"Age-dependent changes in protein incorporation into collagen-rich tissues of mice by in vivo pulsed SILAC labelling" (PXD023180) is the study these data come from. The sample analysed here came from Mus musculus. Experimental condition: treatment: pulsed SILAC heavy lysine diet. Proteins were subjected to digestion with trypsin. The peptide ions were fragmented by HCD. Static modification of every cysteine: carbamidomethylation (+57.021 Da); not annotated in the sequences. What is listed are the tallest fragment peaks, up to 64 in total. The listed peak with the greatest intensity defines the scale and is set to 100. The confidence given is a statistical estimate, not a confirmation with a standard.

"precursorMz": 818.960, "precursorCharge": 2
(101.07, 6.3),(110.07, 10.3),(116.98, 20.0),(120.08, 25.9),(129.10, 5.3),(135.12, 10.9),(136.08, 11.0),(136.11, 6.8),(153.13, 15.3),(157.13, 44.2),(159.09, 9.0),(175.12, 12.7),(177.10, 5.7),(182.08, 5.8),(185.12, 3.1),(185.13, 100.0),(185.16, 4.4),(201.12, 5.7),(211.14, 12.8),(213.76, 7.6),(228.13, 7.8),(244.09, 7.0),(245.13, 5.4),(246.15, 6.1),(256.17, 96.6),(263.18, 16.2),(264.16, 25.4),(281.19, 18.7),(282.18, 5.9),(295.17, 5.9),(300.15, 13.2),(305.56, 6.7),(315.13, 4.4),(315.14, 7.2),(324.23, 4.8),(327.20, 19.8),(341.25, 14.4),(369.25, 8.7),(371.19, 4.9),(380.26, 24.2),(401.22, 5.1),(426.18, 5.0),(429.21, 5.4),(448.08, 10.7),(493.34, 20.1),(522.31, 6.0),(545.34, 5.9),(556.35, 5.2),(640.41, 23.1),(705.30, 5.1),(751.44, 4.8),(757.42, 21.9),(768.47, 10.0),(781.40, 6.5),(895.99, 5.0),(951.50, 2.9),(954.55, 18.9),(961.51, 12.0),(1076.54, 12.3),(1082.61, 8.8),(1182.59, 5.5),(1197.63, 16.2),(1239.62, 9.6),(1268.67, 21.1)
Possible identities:
1. LAALADQWQFLVQK[+6.0201] | almost certain, 99%
Intensity explained: 70% | Bond coverage: 12 of 13 | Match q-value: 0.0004 | Taxon: Mus musculus | Precursor neutral mass: 1635.905 Da | Order taken from the database: L1-A2
Fragment assignments: 101.07 Imm-Q, 120.08 Imm-F, 135.12 y1-H2O, 136.11 y1-NH3, 153.13 y1, 157.13 a2, 159.09 Imm-W, 185.13 b2, 228.13 int. VQ, 244.09 int. DQ, 256.17 b3, 263.18 y2-H2O, 264.16 y2-NH3, 281.19 y2, 300.15 int. LAD, 315.13 int. ADQ, 315.14 int. QW, 327.20 int. AALA, 341.25 a4, 369.25 b4, 371.19 int. ALAD, 380.26 y3, 493.34 y4, 640.41 y5, 751.44 y6-NH3, 768.47 y6, 954.55 y7, 1082.61 y8, 1197.63 y9, 1268.67 y10